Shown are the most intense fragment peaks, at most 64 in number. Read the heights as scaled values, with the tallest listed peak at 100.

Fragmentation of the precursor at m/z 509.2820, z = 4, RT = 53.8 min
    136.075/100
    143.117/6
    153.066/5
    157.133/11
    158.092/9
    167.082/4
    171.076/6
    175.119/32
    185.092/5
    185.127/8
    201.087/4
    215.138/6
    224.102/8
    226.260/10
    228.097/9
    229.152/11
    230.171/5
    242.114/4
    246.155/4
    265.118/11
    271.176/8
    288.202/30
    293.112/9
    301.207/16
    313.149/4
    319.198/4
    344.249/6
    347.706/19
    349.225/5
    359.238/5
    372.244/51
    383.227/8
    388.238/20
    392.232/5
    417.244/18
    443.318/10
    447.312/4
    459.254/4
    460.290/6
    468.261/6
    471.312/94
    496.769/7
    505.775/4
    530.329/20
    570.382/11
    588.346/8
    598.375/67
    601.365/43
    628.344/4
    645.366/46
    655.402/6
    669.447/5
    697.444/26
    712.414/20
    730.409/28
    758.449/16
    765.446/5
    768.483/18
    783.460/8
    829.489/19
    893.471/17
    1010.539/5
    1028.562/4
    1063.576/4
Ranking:
- (tmt)-AAVPSGASTGIYEALELR | very high
Molecular formula: C87[13C]4H149N22[15N]O29; Precursor mass error: -0.4 ppm; Intensity explained: 62%; Cleavages seen: 15 of 17
Interpreted peaks: [(136.075, "Y immonium"), (157.133, "AL-CO internal"), (158.092, "y1-NH3"), (167.082, "PS-H2O internal"), (175.119, "y1"), (185.092, "PS internal"), (185.127, "AL internal"), (201.087, "EA internal"), (224.102, "PSG-H2O internal"), (230.171, "intact tag"), (242.114, "PSG internal"), (265.118, "YE-CO internal"), (271.176, "y2-NH3"), (288.202, "y2"), (293.112, "YE internal"), (301.207, "b1"), (313.149, "PSGA internal"), (344.249, "a2"), (372.244, "b2"), (417.244, "y3"), (443.318, "a3"), (471.312, "b3"), (530.329, "y4"), (601.365, "y5"), (655.402, "b5"), (712.414, "b6"), (730.409, "y6"), (765.446, "b7-H2O"), (783.460, "b7"), (893.471, "y7"), (1010.539, "b10-H2O"), (1028.562, "b10"), (1063.576, "y9")]

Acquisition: Species sampled: Homo sapiens. Experimental condition: strain: SaOS-2; material: osteosarcoma cells; tmt mix: MST4 overexpression and empty vector control, three replicates each. Proteolysis: trypsin. The spectra come from Orbitrap Fusion, and fragmentation was by HCD.